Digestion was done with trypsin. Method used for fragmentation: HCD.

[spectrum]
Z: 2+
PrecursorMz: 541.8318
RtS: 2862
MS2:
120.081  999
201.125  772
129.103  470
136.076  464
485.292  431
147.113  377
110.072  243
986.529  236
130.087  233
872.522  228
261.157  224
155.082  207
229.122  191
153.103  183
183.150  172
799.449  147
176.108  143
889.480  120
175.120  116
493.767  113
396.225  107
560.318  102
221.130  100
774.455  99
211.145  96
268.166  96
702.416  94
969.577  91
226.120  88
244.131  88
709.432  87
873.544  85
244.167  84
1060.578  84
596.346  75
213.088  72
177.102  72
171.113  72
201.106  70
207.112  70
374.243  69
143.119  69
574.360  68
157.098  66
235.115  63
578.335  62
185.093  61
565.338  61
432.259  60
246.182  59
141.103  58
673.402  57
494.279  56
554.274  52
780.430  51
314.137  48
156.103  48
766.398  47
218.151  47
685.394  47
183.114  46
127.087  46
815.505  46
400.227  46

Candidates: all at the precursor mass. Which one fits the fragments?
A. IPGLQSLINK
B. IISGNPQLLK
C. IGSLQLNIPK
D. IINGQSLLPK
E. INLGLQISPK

The answer is A.

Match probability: 99%
What each peak is: {"y1+ +K": 147.113, "y2+ +N": 261.157, "y3+ +I": 374.243, "y5+ +SL": 574.360, "y6+ +Q": 702.416, "y7+ +L": 815.505, "y8+ +G": 872.522, "y9+ +P": 969.577, "y9++": 485.292, "b2+ +IP": 211.145, "b3+ +G": 268.166, "b6+ +LQS": 596.346, "b7+ +L": 709.432, "y1-H2O+": 129.103, "y1-NH3+": 130.087, "y2-NH3+": 244.131, "y6-NH3+": 685.394, "b6-H2O+": 578.335, "a2+": 183.150, "PGLQ internal": 396.225}